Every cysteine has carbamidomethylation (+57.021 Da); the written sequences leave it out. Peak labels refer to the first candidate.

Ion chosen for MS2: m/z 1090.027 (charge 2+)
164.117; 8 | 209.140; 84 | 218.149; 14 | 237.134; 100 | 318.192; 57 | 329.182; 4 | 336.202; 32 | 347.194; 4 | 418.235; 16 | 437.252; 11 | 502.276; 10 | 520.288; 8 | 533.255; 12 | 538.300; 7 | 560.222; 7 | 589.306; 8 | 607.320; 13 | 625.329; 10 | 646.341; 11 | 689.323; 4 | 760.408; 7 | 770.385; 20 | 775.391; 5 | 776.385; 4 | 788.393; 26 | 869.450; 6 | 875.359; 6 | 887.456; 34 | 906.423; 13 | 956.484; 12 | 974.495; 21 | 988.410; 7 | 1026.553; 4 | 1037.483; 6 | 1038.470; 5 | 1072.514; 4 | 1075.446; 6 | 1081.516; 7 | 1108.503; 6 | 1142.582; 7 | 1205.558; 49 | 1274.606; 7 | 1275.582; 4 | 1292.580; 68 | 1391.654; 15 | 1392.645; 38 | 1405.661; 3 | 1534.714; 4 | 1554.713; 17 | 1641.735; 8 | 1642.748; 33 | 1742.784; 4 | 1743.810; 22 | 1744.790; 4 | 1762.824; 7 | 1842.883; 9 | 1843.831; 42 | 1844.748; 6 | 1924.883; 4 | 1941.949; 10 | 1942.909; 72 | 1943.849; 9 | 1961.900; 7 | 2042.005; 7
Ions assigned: 218.149 = y2 +AK, 347.194 = y3 +E, 418.235 = y4 +A, 533.255 = y5 +D, 646.341 = y6 +L, 775.391 = y7 +E, 906.423 = y8 +M, 1108.503 = y10 +AM, 1205.558 = y11 +P, 1292.580 = y12 +S, 1391.654 = y13 +V, 1554.713 = y14 +Y, 1641.735 = y15 +S, 1742.784 = y16 +T, 1843.831 = y17 +T, 1942.909 = y18 +V, 2042.005 = y19 +V, 237.134 = b2 +HV, 336.202 = b3 +V, 437.252 = b4 +T, 538.300 = b5 +T, 625.329 = b6 +S, 788.393 = b7 +Y, 887.456 = b8 +V, 974.495 = b9 +S, 1142.582 = b11 +PA, 1961.900 = b18, 329.182 = y3-H2O, 1924.883 = y18-H2O, 318.192 = b3-H2O, 520.288 = b5-H2O, 607.320 = b6-H2O, 770.385 = b7-H2O, 869.450 = b8-H2O, 956.484 = b9-H2O, 1743.810 = b16-H2O, 209.140 = a2, 1081.516 = precursor-NH3²⁺, 560.222 = internal PAMME
Match: HVVTTSYVSPAMMELDAEAK
P(correct): 0.99
Lower-ranked matches: nothing close
Monoisotopic mass: 2178.0337 Da
Protein's organism: Sordaria macrospora

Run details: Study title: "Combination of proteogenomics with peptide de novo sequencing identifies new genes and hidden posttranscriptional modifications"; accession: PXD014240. The origin of the sample is Sordaria macrospora. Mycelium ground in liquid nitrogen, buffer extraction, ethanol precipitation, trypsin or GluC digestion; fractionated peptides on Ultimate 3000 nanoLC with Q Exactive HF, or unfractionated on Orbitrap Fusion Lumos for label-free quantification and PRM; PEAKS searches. Experimental condition: strain: R19027 (wild type); genotype: wild type; genome: PRJNA391581; material: mycelium; time: 7 days; medium: BMM liquid medium; method: trypsin digestion, pH 8. Protein digestion was performed with trypsin.